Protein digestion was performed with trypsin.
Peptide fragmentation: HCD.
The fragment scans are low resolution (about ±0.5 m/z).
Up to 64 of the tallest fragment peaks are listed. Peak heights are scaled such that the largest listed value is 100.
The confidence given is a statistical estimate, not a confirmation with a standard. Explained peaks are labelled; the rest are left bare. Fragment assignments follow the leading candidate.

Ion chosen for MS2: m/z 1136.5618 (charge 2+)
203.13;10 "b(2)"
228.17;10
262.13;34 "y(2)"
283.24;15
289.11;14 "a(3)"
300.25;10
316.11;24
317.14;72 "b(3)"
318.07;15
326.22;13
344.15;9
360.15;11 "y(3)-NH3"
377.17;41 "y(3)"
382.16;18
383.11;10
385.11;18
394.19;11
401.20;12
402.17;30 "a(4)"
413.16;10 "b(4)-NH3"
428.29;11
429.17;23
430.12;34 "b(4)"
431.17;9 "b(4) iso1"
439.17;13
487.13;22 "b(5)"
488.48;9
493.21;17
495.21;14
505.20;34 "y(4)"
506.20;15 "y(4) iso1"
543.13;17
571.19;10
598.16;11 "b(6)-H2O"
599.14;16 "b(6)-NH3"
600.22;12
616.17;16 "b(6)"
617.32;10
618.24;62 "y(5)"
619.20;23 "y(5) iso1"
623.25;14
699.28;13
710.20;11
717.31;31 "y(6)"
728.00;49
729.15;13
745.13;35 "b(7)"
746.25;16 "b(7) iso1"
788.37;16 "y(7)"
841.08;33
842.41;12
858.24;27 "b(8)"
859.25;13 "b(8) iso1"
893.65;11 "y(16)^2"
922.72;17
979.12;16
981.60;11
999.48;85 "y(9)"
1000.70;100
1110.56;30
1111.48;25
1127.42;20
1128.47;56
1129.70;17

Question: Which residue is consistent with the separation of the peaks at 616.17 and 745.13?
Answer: They sit 128.96 apart, and that matches glutamate (E) (residue mass 129.04).

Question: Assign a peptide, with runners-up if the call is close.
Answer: SDNIGEEIMGVQPNAVLKDDK
Confidence: 0.99

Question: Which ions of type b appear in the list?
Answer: b2, b3, b4, b5, b6, b7 and b8.

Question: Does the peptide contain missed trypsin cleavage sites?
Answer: 1; cleavage was missed after K18.

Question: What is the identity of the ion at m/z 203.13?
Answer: m/z 203.13 is b(2): the first 2 residues (SD), charge 1+.

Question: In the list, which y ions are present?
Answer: y2, y3, y4, y5, y6, y7, y9 and y16.